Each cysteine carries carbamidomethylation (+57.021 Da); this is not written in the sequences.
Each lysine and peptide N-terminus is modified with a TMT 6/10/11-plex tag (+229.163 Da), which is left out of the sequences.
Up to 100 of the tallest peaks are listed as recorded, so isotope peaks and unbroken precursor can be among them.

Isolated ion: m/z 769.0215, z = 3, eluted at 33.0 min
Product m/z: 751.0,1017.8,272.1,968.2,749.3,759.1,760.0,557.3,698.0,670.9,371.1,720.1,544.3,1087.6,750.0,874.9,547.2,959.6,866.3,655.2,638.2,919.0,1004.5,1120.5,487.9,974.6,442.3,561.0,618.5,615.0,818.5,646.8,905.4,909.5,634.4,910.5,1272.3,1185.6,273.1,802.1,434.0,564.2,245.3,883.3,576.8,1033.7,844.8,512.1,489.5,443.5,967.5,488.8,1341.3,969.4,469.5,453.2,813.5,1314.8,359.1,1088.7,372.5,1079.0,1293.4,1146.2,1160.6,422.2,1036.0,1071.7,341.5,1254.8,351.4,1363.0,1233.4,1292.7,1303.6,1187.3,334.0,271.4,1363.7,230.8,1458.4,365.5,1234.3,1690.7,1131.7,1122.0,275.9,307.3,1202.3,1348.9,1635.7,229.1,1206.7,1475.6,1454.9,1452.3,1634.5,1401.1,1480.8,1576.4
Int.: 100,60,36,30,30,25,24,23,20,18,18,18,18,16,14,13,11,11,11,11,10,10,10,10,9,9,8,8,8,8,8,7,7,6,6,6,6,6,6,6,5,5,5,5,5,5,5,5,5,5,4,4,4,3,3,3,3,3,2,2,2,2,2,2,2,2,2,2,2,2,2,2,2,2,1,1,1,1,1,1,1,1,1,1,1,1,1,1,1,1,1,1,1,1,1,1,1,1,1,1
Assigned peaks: 272.1 y2 +PR, 371.1 y3 +V, 442.3 y4 +A, 557.3 y5 +D, 866.3 y8 +PVL, 1120.5 y10 +SS(ph), 974.6 y17(2+), 905.4 b7, 1185.6 b9 +S(ph)I, 1272.3 b10 +S, 818.5 b13(2+) +S(ph)PV, 874.9 b14(2+) +L, 1017.8 b17(2+) +DAV, 487.9 b8-H3PO4(2+), 544.3 b9-H3PO4(2+), 883.3 b15-H3PO4(2+), 919.0 b16-H3PO4(2+), 749.3 a6, 720.1 b11(2+) or b12-H3PO4(2+), 968.2 b16(2+) or b17-H3PO4(2+)
Proposed peptide: AGMSSNQS(ph)ISS(ph)PVLDAVPR, 0.80; else AGMSS(ph)NQSISS(ph)PVLDAVPR, 0.10
The doubt is over which residue is modified.
Protein match: Serine/arginine repetitive matrix protein 2 (SRRM2, Q9UQ35)
Measured neutral mass: 2304.043 Da

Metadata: The sample was obtained from Homo sapiens. Proteolysis: trypsin. The mass spectrometer was Orbitrap Fusion Lumos. Fragment masses are of low resolution, good to about 0.5 m/z.